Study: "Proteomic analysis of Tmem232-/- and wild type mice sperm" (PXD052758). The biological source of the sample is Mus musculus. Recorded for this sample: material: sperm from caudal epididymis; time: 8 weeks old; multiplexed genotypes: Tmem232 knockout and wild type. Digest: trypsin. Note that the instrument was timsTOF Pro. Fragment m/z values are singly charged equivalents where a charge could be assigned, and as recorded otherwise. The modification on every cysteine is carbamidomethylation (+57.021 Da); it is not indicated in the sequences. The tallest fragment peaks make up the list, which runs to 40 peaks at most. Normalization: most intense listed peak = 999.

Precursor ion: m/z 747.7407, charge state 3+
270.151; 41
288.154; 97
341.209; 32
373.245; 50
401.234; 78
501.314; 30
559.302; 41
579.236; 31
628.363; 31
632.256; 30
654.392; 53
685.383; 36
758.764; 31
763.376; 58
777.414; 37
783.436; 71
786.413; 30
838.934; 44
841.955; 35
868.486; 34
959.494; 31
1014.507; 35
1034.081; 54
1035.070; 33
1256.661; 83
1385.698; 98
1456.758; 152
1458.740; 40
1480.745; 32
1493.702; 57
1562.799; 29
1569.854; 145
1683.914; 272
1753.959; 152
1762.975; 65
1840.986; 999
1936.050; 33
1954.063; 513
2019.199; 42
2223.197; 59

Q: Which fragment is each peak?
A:
654.392,y_6
783.436,y_7
1256.661,y_11
1385.698,y_12
1456.758,y_13
1569.854,y_14
841.955,y_15(2+)
1753.959,y_16
1840.986,y_17
1954.063,y_18
1034.081,y_19(2+)
288.154,b_3
401.234,b_4
559.302,b_6
868.486,y_16-H2O(2+)
1936.050,y_18-H2O
373.245,a_4

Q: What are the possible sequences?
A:
1) SSLLSALLAEMDKVEGHVTLK	99%

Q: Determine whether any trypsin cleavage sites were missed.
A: Yes, 1; the enzyme did not cut after K13.

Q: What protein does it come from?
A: Multidrug resistance-associated protein 1 (Abcc1, O35379), residues 685 to 705.

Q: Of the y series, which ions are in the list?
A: y6, y7, y11, y12, y13, y14, y15, y16, y17, y18 and y19.